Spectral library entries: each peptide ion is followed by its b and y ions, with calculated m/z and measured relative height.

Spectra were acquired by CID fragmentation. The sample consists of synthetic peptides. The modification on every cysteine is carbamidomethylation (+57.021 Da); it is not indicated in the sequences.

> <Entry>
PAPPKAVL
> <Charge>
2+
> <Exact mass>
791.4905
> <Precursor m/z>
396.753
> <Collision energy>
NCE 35
132.102(20) y1; 169.097(340) b2; 231.170(10) y2
266.150(10) b3; 312.708(870) y6 2+; 331.205(180) b7 2+
491.298(20) b5; 527.355(50) y5; 562.335(10) b6
624.408(1000) y6; 661.403(40) b7; 695.445(40) y7

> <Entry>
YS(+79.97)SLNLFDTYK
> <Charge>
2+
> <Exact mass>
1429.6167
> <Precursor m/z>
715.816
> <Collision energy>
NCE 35
310.176(90) y2; 331.069(90) b2; 411.224(270) y3
418.101(20) b3; 450.727(20) y7 2+; 507.269(30) y8 2+
526.251(600) y4; 531.185(190) b4; 550.785(40) y9 2+
634.284(50) y10 2+; 645.228(200) b5; 673.319(1000) y5
758.312(70) b6; 786.403(460) y6; 900.446(630) y7
905.380(60) b7; 1013.530(170) y8; 1020.407(100) b8
1100.562(240) y9; 1121.455(20) b9; 1267.561(60) y10
1284.518(50) b10

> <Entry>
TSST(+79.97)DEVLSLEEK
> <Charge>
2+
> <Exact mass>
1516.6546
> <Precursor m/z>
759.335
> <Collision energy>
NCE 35
276.119(60) b3; 405.198(100) y3; 409.237(10) y7 2+
457.133(30) b4; 518.282(160) y4; 531.272(30) y9 2+
572.160(130) b5; 605.314(610) y5; 621.779(30) y10 2+
665.295(590) y11 2+; 701.203(1000) b6; 708.811(100) y12 2+
718.398(430) y6; 800.271(100) b7; 817.467(230) y7
913.355(130) b8; 946.509(170) y8; 1000.387(40) b9
1061.536(90) y9; 1113.471(40) b10; 1242.550(60) y10
1329.582(60) y11; 1371.556(50) b12

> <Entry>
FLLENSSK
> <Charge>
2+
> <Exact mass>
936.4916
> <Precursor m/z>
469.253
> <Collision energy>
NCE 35
234.145(60) y2; 261.160(350) b2; 339.177(20) y6 2+
374.244(50) b3; 435.220(40) y4; 503.286(20) b4
564.262(180) y5; 677.346(1000) y6; 790.430(40) y7
791.393(20) b7

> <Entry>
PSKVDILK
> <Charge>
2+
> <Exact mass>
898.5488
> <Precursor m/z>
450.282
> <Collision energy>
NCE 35
147.113(267) y1; 185.092(250) b2; 260.197(133) y2
294.192(33) y5 2+; 313.187(200) b3; 320.687(67) b6 2+
358.239(150) y6 2+; 373.281(1000) y3; 377.229(67) b7 2+
401.755(350) y7 2+; 412.255(133) b4; 488.308(250) y4
527.282(950) b5; 587.376(817) y5; 640.366(267) b6
715.471(917) y6; 753.451(983) b7; 802.503(817) y7

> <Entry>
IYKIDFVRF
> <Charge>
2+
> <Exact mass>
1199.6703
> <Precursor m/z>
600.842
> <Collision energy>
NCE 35
277.155(80) b2; 322.187(70) y2; 405.250(110) b3
421.256(40) y3; 462.769(1000) y7 2+; 518.334(630) b4
544.300(380) y8 2+; 568.324(270) y4; 633.361(110) b5
683.351(710) y5; 780.429(20) b6; 796.435(880) y6
879.497(40) b7; 924.530(290) y7; 1035.599(20) b8
1087.594(20) y8